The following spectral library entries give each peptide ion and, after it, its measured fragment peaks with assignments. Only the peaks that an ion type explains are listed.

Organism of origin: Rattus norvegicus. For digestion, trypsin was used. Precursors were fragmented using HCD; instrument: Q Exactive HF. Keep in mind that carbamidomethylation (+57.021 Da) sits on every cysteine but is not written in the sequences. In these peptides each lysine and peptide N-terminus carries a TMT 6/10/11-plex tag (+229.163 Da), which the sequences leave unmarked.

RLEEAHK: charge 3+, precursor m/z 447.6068
230.171: 100.00 = tag ion
376.276: 99.10 = y1+
110.072: 92.21 = immonium H
441.933: 48.42 = precursor-NH3+++
257.171: 41.71 = y2++
513.337: 27.41 = y2+
379.224: 27.18 = b4++
112.087: 24.08 = immonium R-NH3
584.369: 20.74 = y3+
314.702: 19.55 = b3++
292.690: 17.64 = y3++
102.055: 17.12 = immonium E
757.445: 16.57 = b4+
811.453: 14.72 = b5-NH3+
Reliability: strong

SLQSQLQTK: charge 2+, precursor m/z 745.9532
230.171: 100.00 = tag ion
737.443: 61.46 = precursor-NH3++
376.276: 51.83 = y1+
317.203: 42.35 = b1+
736.949: 39.02 = precursor-H2O++
558.348: 36.36 = b3+
933.558: 33.59 = y6+
605.386: 31.45 = y3+
477.324: 31.25 = y2+
430.288: 30.50 = b2+
773.436: 27.87 = b5+
886.528: 25.89 = b6+
718.463: 22.49 = y4+
1061.622: 19.37 = y7+
1014.584: 17.68 = b7+
1174.710: 15.56 = y8+
1115.623: 13.67 = b8+
645.377: 13.38 = b4+
846.527: 11.94 = y5+
402.292: 9.76 = a2+
289.208: 9.44 = a1+
530.351: 6.92 = a3+
588.355: 5.31 = y3-NH3+
858.522: 4.46 = a6+
617.381: 4.16 = a4+
412.281: 3.91 = b2-H2O+
Reliability: very strong

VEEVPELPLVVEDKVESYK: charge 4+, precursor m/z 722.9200
912.487: 100.00 = b6+
932.549: 92.55 = y12++
686.394: 91.49 = b4+
777.943: 78.52 = y9++
1025.575: 76.47 = b7+
376.276: 55.69 = y1+
827.479: 53.99 = y10++
211.144: 44.78 = int LP
728.412: 44.42 = y8++
227.103: 36.80 = int PE
587.324: 31.60 = b3+
183.150: 30.49 = int LP-CO
755.413: 29.55 = y4+
626.373: 26.36 = y3+
606.373: 25.75 = y6++
884.520: 25.26 = y11++ isotope
230.170: 24.56 = tag ion
663.888: 22.29 = y7++
310.214: 19.47 = int PLV
884.019: 19.09 = y11++
539.341: 14.61 = y2+
340.188: 11.72 = int PEL
622.369: 11.59 = y12+++ isotope
854.490: 10.56 = y5+
701.407: 9.51 = int VEDK
136.076: 9.10 = immonium Y
199.108: 8.59 = int PE-CO
658.397: 8.01 = a4+
622.033: 6.08 = y12+++
Reliability: very strong

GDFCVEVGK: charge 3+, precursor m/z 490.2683
433.298: 100.00 = y2+
709.320: 51.00 = b4+
532.368: 43.74 = y3+
376.276: 42.74 = y1+
120.081: 38.84 = immonium F
230.171: 31.49 = tag ion
402.219: 22.31 = b2+
549.289: 21.81 = b3+
102.055: 21.54 = immonium E
661.413: 20.99 = y4+
808.382: 14.98 = b5+
937.433: 14.37 = b6+
681.323: 14.18 = a4+
133.043: 13.85 = immonium C(cam)
643.402: 9.57 = y4-H2O+
780.399: 8.39 = a5+
Reliability: very strong

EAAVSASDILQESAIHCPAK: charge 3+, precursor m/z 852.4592
544.366: 100.00 = y3+
704.398: 56.27 = y4+
960.484: 44.53 = b8+
841.458: 44.40 = y5+
230.170: 42.26 = tag ion
359.212: 35.36 = b1+
600.356: 33.43 = b4+
110.072: 31.63 = immonium H
1073.573: 28.63 = b9+
376.276: 26.69 = y1+
421.231: 23.73 = y5++
1186.653: 21.77 = b10+
926.491: 13.19 = b16++
687.387: 11.71 = b5+
846.452: 11.54 = precursor-H2O+++
954.537: 11.15 = y6+
1006.498: 10.78 = b17++
501.288: 10.69 = b3+
298.097: 9.08 = int HC
331.218: 8.96 = a1+
845.448: 8.87 = b7+
Reliability: very strong